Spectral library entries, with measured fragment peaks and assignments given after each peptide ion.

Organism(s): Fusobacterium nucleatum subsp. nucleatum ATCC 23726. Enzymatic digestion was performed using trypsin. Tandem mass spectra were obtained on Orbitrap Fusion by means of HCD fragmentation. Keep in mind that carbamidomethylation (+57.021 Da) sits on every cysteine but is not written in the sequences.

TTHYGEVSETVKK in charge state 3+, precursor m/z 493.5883
127.05 11
129.10 100 y1-H2O
130.09 26 y1-NH3
133.04 31
136.08 25 Imm-Y
145.10 11
147.11 34 y1
173.09 14
173.13 10
173.45 19
173.46 13
175.12 34
189.09 13
217.08 18
218.06 19
275.21 28 y2
294.15 17
300.12 11 int(SET-H2O)
318.13 14 int(SET)
322.15 12 b3-H2O
332.11 16
340.16 25 b3
378.09 11
430.27 24
448.22 28
461.75 14
475.32 21 y4
487.19 20 int(HYGE)
519.25 20
544.28 33
551.29 14
560.25 11 b5
604.37 13 y5
608.32 55
620.30 13
689.29 45 b6
691.40 29 y6
768.35 22
825.37 22
935.43 11
Certainty: near certain

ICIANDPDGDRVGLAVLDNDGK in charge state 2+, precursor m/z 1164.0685
159.09 11
173.46 10
175.12 19
204.13 39 y2
209.10 10
215.14 16
233.17 21
243.13 20
246.13 26 a2
257.10 12
274.12 100 b2
296.20 20
319.16 16 y3
342.20 13
345.16 15 int(CIA)
387.21 25 b3
414.20 16 int(IAND)
433.21 36 y4
507.20 19
548.23 31 y5
661.32 33 y6
687.32 13 b6
714.88 10 y14++
760.38 10 y7
820.92 30 y16++
831.42 14 y8
946.41 57
996.55 12
1005.54 17
1109.47 21
1208.63 21
1256.70 12 y12
1428.75 20 y14
1437.70 16
1471.68 15
1490.71 18
1491.71 18
1622.81 10 y16-H2O
1640.83 36 y16
1671.78 17
Certainty: near certain

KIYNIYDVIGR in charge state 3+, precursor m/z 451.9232
119.05 5
120.08 13
129.10 13
136.08 100 Imm-Y
149.17 4
149.18 4
158.09 9 y1-NH3
175.12 20 y1
185.17 15 int(VI-CO)
187.11 10 int(DV-CO)
197.17 9
212.10 4
213.16 6 int(VI)
214.19 4 a2
215.10 7 int(DV)
215.11 12 y2-NH3
224.18 4 b2-H2O
232.14 19 y2
278.11 15 int(YN)
279.10 8 int(YD)
294.18 8
328.20 8 y3-NH3
345.23 32 y3
346.18 4
361.19 13
387.24 4 b3-H2O
391.20 11 int(IYN)
405.25 5 b3
444.29 36 y4
457.25 4
474.27 10
502.27 21 b4-NH3
505.28 12
519.29 7 b4
559.32 55 y5
587.36 6
604.38 12 a5
615.35 8 b5-NH3
632.38 12 b5
722.38 14 y6
Certainty: near certain

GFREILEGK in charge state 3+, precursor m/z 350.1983
102.06 13 Imm-E
110.07 45
112.09 14 Imm-R-NH3
120.08 100 Imm-F
129.10 78 y1-H2O
130.09 56 y1-NH3
136.08 39
143.12 82
147.11 55 y1
157.13 46
158.09 19
166.06 19
175.12 63
177.10 66 a2
183.15 29
186.12 24 y2-H2O
187.11 12 y2-NH3
204.13 95 y2
209.14 19
215.14 25
229.12 15
235.12 32
243.13 20
245.17 14
271.18 24
287.15 16
288.17 31
288.20 45
315.17 60 y3-H2O
333.18 14 y3
361.20 47 b3
371.24 28
414.27 16
417.25 24
450.25 13
462.25 44 a4
490.24 42 b4
530.33 48
575.33 27
629.40 32
Certainty: near certain